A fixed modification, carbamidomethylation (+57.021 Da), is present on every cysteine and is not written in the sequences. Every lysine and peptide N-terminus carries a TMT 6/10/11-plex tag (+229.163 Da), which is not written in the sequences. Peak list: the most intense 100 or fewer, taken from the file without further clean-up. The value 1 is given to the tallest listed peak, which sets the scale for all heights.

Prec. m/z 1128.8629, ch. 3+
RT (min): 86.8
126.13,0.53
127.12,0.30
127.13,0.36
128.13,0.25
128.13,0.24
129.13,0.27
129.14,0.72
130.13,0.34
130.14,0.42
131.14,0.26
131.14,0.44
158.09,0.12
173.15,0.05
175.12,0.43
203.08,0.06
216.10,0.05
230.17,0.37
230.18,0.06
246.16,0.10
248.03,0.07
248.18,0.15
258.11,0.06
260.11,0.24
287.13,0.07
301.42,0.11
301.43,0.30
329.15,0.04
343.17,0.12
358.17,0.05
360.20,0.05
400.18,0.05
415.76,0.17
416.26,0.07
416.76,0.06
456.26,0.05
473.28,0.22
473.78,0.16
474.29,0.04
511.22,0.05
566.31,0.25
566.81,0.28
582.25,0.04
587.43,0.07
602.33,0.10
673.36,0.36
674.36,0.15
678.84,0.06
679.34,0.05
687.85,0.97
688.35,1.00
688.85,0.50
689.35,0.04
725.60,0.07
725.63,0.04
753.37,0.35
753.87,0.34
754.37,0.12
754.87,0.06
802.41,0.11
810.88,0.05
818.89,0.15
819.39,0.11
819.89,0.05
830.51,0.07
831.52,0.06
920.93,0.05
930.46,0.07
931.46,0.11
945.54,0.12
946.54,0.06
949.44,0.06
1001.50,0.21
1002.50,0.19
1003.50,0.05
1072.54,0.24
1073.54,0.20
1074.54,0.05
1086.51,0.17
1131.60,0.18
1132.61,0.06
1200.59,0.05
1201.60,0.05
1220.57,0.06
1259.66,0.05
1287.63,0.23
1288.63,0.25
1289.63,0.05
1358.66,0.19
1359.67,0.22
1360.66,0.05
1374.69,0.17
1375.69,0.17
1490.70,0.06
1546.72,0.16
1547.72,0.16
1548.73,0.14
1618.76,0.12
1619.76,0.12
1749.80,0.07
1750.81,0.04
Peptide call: KQDDADQDMMMAGMASQAAQEAELNAR, firm, 99%
Mods: only the fixed ones
Molecular formula: C130[13C]8H228N38[15N]2O50S4
Precursor error: +1.4 ppm
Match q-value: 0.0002
Protein match: Laminin subunit gamma-1 (Lamc1, P02468)
Residues: 1476-1502
Neutral mass: 3383.567 Da
Order taken from the database: Q2-D3, A5-D6, M11-A12, G13-M14
Assignments:
126.13: reporter ion
127.12: reporter ion
127.13: reporter ion
128.13: reporter ion
128.13: reporter ion
129.13: reporter ion
129.14: reporter ion
130.13: reporter ion
130.14: reporter ion
131.14: reporter ion
131.14: reporter ion
158.09: y1-NH3
175.12: y1
203.08: MA internal
216.10: SQ internal
230.17: whole tag
246.16: y2
258.11: QE internal
260.11: MAG internal
287.13: ASQ internal
329.15: AQE internal
343.17: y3-NH3
358.17: ASQA internal
360.20: y3
400.18: AAQE internal
415.76: b3 2+
416.26: b3 2+ iso1
416.76: b3 2+ iso2
456.26: y4-NH3
473.28: y4
474.29: y4 iso1
566.31: b6 2+
566.81: b6 2+ iso1
587.43: b1
602.33: y5
673.36: y6
674.36: y6 iso1
678.84: b8-H2O 2+
679.34: b8-H2O 2+ iso1
687.85: b8 2+
688.35: b8 2+ iso1
688.85: b8 2+ iso2
689.35: b8 2+ iso3
753.37: b9 2+
753.87: b9 2+ iso1
754.37: b9 2+ iso2
754.87: b9 2+ iso3
802.41: y7
818.89: b10 2+
819.39: b10 2+ iso1
819.89: b10 2+ iso2
830.51: b3
831.52: b3 iso1
930.46: y8
945.54: b4
946.54: b4 iso1
1001.50: y9
1002.50: y9 iso1
1003.50: y9 iso2
1072.54: y10
1073.54: y10 iso1
1074.54: y10 iso2
1131.60: b6
1132.61: b6 iso1
1200.59: y11
1201.60: y11 iso1
1259.66: b7
1287.63: y12
1288.63: y12 iso1
1289.63: y12 iso2
1358.66: y13
1359.67: y13 iso1
1360.66: y13 iso2
1374.69: b8
1375.69: b8 iso1
1546.72: y15
1547.72: y15 iso1
1548.73: y15 iso2
1618.76: b10-H2O
1619.76: b10-H2O iso1
1749.80: b11-H2O
1750.81: b11-H2O iso1

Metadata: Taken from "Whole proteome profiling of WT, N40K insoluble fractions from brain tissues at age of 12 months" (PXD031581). Sample origin: Mus musculus. The sample: run type: fraction series; material: hippocampus; time: 12 months of age; extract: RIPA-insoluble fraction (8 M urea, 2% SDS); tmt mix: wild type and N40K transgenic; fraction: 30. Enzyme used for proteolysis: trypsin. Fragmentation was carried out by HCD, with Q Exactive HF as the instrument.